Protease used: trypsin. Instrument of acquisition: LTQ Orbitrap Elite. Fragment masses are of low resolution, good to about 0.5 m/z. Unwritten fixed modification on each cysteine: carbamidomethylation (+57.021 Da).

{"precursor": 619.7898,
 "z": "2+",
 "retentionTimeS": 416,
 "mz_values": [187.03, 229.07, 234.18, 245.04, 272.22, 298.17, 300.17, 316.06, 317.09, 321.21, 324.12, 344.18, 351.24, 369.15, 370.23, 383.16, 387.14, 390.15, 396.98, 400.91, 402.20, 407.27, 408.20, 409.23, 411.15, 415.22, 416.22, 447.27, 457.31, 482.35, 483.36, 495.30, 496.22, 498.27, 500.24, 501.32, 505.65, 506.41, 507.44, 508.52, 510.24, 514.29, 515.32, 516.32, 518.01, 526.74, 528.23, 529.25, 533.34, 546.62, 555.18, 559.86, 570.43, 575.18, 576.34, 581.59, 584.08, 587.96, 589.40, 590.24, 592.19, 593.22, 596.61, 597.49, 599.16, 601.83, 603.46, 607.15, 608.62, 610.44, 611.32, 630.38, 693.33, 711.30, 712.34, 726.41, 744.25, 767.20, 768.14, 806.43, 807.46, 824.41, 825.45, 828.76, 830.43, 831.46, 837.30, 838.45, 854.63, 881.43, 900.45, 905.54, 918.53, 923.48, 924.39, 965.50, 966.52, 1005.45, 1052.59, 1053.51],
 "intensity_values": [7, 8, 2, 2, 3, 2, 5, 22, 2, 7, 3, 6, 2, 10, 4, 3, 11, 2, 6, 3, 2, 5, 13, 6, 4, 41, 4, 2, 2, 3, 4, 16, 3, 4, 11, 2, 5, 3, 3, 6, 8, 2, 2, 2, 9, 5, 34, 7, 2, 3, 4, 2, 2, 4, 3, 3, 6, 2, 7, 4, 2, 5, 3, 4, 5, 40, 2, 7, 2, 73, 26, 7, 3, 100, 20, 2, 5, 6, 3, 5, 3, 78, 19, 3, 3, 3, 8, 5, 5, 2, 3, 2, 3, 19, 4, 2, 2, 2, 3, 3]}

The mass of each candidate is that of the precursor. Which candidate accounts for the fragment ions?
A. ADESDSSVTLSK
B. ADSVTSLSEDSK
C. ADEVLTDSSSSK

Option C.

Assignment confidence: 99%
Annotation: 187.03 b2, 234.18 y2, 316.06 b3, 321.21 y3, 387.14 a4, 408.20 y4, 415.22 b4, 416.22 b4 isotope, 495.30 y5, 496.22 y5 isotope, 500.24 a5, 510.24 b5-H2O, 518.01 y10-H2O^2+, 528.23 b5, 529.25 b5 isotope, 593.22 y6-NH3, 693.33 y7-H2O, 711.30 y7, 712.34 y7 isotope, 726.41 b7-H2O, 744.25 b7, 806.43 y8-H2O, 824.41 y8, 825.45 y8 isotope, 831.46 b8, 900.45 b9-H2O, 918.53 b9, 923.48 y9, 924.39 y9 isotope, 1005.45 b10, 1052.59 y10, 1053.51 y10 isotope